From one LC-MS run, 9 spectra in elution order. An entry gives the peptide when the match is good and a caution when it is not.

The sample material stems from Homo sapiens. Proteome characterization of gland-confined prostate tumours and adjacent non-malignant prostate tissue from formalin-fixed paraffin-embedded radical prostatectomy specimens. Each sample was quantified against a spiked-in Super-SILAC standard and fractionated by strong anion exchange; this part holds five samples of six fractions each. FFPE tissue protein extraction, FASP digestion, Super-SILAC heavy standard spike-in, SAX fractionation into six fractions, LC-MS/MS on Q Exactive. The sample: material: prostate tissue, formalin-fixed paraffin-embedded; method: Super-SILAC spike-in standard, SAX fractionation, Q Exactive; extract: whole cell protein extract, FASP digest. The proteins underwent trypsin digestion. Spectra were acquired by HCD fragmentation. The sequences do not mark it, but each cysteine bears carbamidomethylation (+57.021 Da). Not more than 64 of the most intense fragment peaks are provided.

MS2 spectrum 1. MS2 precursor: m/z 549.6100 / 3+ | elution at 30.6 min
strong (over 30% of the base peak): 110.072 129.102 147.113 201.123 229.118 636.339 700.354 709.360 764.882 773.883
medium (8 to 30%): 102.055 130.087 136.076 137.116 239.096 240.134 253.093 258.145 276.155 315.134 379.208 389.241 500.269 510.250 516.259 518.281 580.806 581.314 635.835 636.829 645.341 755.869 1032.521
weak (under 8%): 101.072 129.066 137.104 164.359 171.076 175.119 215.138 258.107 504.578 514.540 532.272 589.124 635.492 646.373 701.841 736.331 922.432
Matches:
1) VEEQKEEQKELEK picked at isotope +1 [90%]
Cleavages seen: 9 of 12
Annotation:
m/z 147.113: y1 +K
m/z 276.155: y2 +E
m/z 389.241: y3 +L
m/z 518.281: y4 +E
m/z 646.373: y5 +K
m/z 1032.521: y8 +EEQ
m/z 580.806: y9²⁺ +K
m/z 709.360: y11²⁺ +EQ
m/z 773.883: y12²⁺ +E
m/z 516.259: y12³⁺
m/z 229.118: b2 +VE
m/z 129.102: y1-H2O
m/z 130.087: y1-NH3
m/z 258.145: y2-H2O
m/z 500.269: y4-H2O
m/z 379.208: y6-NH3²⁺
m/z 635.835: y10-H2O²⁺
m/z 700.354: y11-H2O²⁺
m/z 764.882: y12-H2O²⁺
m/z 201.123: a2
m/z 258.107: int(EQ)
m/z 101.072: Imm-Q
m/z 102.055: Imm-E
m/z 636.339: y10-H2O²⁺ M+1

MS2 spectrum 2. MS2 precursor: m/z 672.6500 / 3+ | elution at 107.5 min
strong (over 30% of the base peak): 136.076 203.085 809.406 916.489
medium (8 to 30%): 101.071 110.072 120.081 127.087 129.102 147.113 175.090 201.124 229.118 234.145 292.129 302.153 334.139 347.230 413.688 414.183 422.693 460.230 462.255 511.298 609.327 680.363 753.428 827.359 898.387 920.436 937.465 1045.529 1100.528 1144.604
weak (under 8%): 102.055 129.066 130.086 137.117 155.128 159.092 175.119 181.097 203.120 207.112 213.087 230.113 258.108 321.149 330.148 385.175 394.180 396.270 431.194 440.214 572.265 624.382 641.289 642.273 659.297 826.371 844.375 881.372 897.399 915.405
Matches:
1) QTIDNSQGAYQEAFDISK picked at isotope +1 [90%]
Cleavages seen: 13 of 17
Annotation:
m/z 147.113: y1 +K
m/z 234.145: y2 +S
m/z 347.230: y3 +I
m/z 462.255: y4 +D
m/z 609.327: y5 +F
m/z 680.363: y6 +A
m/z 809.406: y7 +E
m/z 937.465: y8 +Q
m/z 1100.528: y9 +Y
m/z 230.113: b2 +QT
m/z 572.265: b5 +IDN
m/z 659.297: b6 +S
m/z 844.375: b8 +QG
m/z 915.405: b9 +A
m/z 129.102: y1-H2O
m/z 130.086: y1-NH3
m/z 920.436: y8-NH3
m/z 460.230: y8-H2O²⁺
m/z 213.087: b2-NH3
m/z 440.214: b4-H2O
m/z 641.289: b6-H2O
m/z 642.273: b6-NH3
m/z 826.371: b8-H2O
m/z 827.359: b8-NH3
m/z 897.399: b9-H2O
m/z 898.387: b9-NH3
m/z 101.071: a1
m/z 129.066: int(GA)
m/z 201.124: int(IS)
m/z 229.118: int(ID)
m/z 258.108: int(QE)
m/z 292.129: int(YQ)
m/z 334.139: int(AFD)
m/z 102.055: Imm-E
m/z 120.081: Imm-F
m/z 136.076: Imm-Y

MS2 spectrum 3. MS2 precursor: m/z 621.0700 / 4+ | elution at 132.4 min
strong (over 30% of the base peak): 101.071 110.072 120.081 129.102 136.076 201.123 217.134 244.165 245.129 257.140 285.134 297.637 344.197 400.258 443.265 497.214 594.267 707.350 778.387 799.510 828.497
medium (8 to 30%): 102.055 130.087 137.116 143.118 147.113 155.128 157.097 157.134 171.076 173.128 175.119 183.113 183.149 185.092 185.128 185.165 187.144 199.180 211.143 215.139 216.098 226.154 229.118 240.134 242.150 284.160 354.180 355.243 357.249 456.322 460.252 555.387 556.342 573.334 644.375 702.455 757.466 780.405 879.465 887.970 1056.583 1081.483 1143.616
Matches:
1) HFPDPLASSEKEN[+0.9840]TQPFVVLPK [60%]
2) HFPDPLASSEKENTQ[+0.9840]PFVVLPK [40%]
Annotation, assuming the first:
m/z 147.113: y1 +K
m/z 244.165: y2 +P
m/z 357.249: y3 +L
m/z 456.322: y4 +V
m/z 555.387: y5 +V
m/z 702.455: y6 +F
m/z 799.510: y7 +P
m/z 400.258: y7²⁺
m/z 887.970: y16²⁺
m/z 285.134: b2 +HF
m/z 497.214: b4 +PD
m/z 594.267: b5 +P
m/z 297.637: b5²⁺
m/z 707.350: b6 +L
m/z 354.180: b6²⁺
m/z 778.387: b7 +A
m/z 129.102: y1-H2O
m/z 130.087: y1-NH3
m/z 226.154: y2-H2O
m/z 257.140: a2
m/z 157.134: int(LA-CO)
m/z 183.149: int(PL-CO)
m/z 185.128: int(LA)
m/z 211.143: int(PL)
m/z 217.134: int(FP-CO)
m/z 245.129: int(FP)
m/z 344.197: int(PFV)
m/z 443.265: int(PFVV)
m/z 101.071: Imm-Q
m/z 102.055: Imm-E
m/z 110.072: Imm-H
m/z 120.081: Imm-F

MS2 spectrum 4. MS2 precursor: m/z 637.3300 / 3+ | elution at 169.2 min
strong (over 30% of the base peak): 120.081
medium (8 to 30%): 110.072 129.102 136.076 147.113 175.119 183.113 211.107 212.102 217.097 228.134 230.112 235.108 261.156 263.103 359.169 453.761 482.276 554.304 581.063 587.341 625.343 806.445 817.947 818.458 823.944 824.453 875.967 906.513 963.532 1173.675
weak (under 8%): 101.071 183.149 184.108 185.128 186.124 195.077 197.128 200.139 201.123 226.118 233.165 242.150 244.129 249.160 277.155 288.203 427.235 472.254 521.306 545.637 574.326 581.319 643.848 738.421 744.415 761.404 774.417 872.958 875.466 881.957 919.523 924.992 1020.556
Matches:
1) FDTQ[+0.9840]LFHTIGVEFLNK [50%]
2) FDTQLFHTIGVEFLNK picked at isotope +1 [50%]
Annotation, assuming the first:
m/z 147.113: y1 +K
m/z 261.156: y2 +N
m/z 521.306: y4 +FL
m/z 806.445: y7 +GVE
m/z 919.523: y8 +I
m/z 1020.556: y9 +T
m/z 824.453: y14²⁺
m/z 881.957: y15²⁺ +D
m/z 263.103: b2 +FD
m/z 129.102: y1-H2O
m/z 244.129: y2-NH3
m/z 643.848: y11-H2O²⁺
m/z 872.958: y15-H2O²⁺
m/z 235.108: a2
m/z 110.072: Imm-H
m/z 120.081: Imm-F

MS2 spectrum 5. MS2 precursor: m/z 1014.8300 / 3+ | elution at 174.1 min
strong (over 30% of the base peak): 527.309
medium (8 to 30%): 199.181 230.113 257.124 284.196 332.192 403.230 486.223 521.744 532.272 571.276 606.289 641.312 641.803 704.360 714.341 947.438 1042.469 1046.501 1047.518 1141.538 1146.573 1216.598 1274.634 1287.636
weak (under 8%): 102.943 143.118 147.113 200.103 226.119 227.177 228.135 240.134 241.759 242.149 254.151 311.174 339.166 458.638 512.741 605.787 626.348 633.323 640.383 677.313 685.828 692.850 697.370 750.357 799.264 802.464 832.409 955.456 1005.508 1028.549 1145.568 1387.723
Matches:
1) QQVEGTAQEAVSAAGAAAQQVVDQATEAGQK picked at isotope +1 [80%]
2) QQVEGTAQEAVSAAGAAAQQ[+0.9840]VVDQATEAGQK [5%]
Annotation, assuming the first:
m/z 147.113: y1 +K
m/z 332.192: y3 +GQ
m/z 403.230: y4 +A
m/z 532.272: y5 +E
m/z 633.323: y6 +T
m/z 704.360: y7 +A
m/z 832.409: y8 +Q
m/z 947.438: y9 +D
m/z 1046.501: y10 +V
m/z 1145.568: y11 +V
m/z 257.124: b2 +QQ
m/z 714.341: b7
m/z 1042.469: b10 +QEA
m/z 1141.538: b11 +V
m/z 692.850: y13-NH3²⁺
m/z 339.166: b3-NH3
m/z 200.103: int(AAG)
m/z 230.113: int(GTA)
m/z 1146.573: y11 M+1

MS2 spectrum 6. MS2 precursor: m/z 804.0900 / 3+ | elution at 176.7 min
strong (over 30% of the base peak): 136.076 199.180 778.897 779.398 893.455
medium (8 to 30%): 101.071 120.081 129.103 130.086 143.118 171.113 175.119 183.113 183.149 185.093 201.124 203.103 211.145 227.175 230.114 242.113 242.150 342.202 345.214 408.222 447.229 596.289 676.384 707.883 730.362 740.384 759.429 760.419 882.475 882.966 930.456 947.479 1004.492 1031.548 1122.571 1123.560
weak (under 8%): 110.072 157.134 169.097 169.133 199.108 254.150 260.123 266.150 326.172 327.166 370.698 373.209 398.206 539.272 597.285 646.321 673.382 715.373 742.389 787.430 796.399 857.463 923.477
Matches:
1) LLDFGSLSNLQVTQPTVGMNFK picked at isotope +1 [90%]
Cleavages seen: 9 of 21
Annotation:
m/z 408.222: y3 +NFK
m/z 539.272: y4 +M
m/z 596.289: y5 +G
m/z 796.399: y7 +TV
m/z 893.455: y8 +P
m/z 447.229: y8²⁺
m/z 1122.571: y10 +TQ
m/z 227.175: b2 +LL
m/z 342.202: b3 +D
m/z 947.479: b9
m/z 129.103: y1-H2O
m/z 130.086: y1-NH3
m/z 1004.492: y9-NH3
m/z 923.477: y17-H2O²⁺
m/z 930.456: b9-NH3
m/z 199.180: a2
m/z 327.166: int(TQP)
m/z 101.071: Imm-Q
m/z 120.081: Imm-F

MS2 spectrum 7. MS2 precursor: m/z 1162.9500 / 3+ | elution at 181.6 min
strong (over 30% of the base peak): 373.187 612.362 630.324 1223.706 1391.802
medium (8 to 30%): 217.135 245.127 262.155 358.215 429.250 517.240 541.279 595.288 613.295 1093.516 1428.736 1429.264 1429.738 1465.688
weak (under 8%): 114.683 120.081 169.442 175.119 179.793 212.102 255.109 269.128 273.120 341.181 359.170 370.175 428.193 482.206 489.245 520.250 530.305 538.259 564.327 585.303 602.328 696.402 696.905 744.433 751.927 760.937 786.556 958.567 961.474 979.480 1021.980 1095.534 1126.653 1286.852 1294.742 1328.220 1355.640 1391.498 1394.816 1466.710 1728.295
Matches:
1) ASNPFLPGGGPATGPSVTNPFQPAPPATLTLNQLR picked at isotope +1 [80%]
2) another sequence or form [20%]
Annotation:
m/z 175.119: y1 +R
m/z 530.305: y4 +NQL
m/z 744.433: y6 +TL
m/z 958.567: y8 +TL
m/z 1126.653: y10 +PA
m/z 1223.706: y11 +P
m/z 612.362: y11²⁺
m/z 1294.742: y12 +A
m/z 1391.802: y13 +P
m/z 696.402: y13²⁺
m/z 1428.736: y29²⁺
m/z 273.120: b3 +ASN
m/z 370.175: b4 +P
m/z 517.240: b5 +F
m/z 630.324: b6 +L
m/z 751.927: y14-NH3²⁺
m/z 255.109: b3-H2O
m/z 613.295: b6-NH3
m/z 245.127: a3
m/z 489.245: a5
m/z 602.328: a6
m/z 212.102: int(NP)
m/z 341.181: int(GPSV)
m/z 358.215: int(PFL)
m/z 359.170: int(NPF)
m/z 373.187: int(PFQ)
m/z 541.279: int(PFQPA)
m/z 120.081: Imm-F
m/z 696.905: y13²⁺ M+1

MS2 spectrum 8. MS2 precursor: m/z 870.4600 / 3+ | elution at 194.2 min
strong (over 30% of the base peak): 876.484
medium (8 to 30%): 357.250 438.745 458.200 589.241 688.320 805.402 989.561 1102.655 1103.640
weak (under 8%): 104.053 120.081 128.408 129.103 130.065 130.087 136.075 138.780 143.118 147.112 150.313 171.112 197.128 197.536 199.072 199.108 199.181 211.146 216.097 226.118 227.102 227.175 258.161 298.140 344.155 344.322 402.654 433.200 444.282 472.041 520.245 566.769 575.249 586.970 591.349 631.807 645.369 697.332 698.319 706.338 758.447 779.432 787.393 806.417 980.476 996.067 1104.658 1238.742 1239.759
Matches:
1) ESVNYLVSQQNMLLIPTSFSPLK picked at isotope +1 [85%]
2) another sequence or form [15%]
Cleavages seen: 10 of 22
Annotation:
m/z 147.112: y1 +K
m/z 357.250: y3 +PL
m/z 444.282: y4 +S
m/z 591.349: y5 +F
m/z 779.432: y7 +TS
m/z 876.484: y8 +P
m/z 438.745: y8²⁺
m/z 989.561: y9 +I
m/z 1102.655: y10 +L
m/z 706.338: b6
m/z 805.402: b7 +V
m/z 129.103: y1-H2O
m/z 130.087: y1-NH3
m/z 199.072: b2-H2O
m/z 298.140: b3-H2O
m/z 575.249: b5-H2O
m/z 688.320: b6-H2O
m/z 787.393: b7-H2O
m/z 171.112: int(PT-CO)
m/z 199.108: int(PT)
m/z 199.181: int(LL-CO)
m/z 211.146: int(IP)
m/z 216.097: int(SQ)
m/z 227.175: int(LL)
m/z 344.155: int(SQQ)
m/z 458.200: int(SQQN)
m/z 104.053: Imm-M
m/z 120.081: Imm-F
m/z 136.075: Imm-Y

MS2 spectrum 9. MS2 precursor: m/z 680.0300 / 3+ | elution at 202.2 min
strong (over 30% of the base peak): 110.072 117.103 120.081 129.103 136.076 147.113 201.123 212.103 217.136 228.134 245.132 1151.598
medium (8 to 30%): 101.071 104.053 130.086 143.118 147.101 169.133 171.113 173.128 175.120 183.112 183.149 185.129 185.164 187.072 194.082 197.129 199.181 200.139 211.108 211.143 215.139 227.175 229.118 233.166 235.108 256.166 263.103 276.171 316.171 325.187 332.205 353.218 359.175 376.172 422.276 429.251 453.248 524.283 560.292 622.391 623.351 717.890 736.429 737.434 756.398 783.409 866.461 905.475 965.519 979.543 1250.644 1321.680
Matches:
1) VQMIMLAVGEVEDSIFKK picked at isotope +1 [90%]
Cleavages seen: 13 of 17
Annotation:
m/z 147.113: y1 +K
m/z 422.276: y3 +FK
m/z 622.391: y5 +SI
m/z 737.434: y6 +D
m/z 866.461: y7 +E
m/z 965.519: y8 +V
m/z 1151.598: y10 +GE
m/z 1250.644: y11 +V
m/z 1321.680: y12 +A
m/z 717.890: y13²⁺ +L
m/z 783.409: y14²⁺ +M
m/z 905.475: y16²⁺ +MI
m/z 228.134: b2 +VQ
m/z 359.175: b3 +M
m/z 129.103: y1-H2O
m/z 130.086: y1-NH3
m/z 211.108: b2-NH3
m/z 200.139: a2
m/z 376.172: int(MIM)
m/z 429.251: int(IMLA)
m/z 101.071: Imm-Q
m/z 104.053: Imm-M
m/z 120.081: Imm-F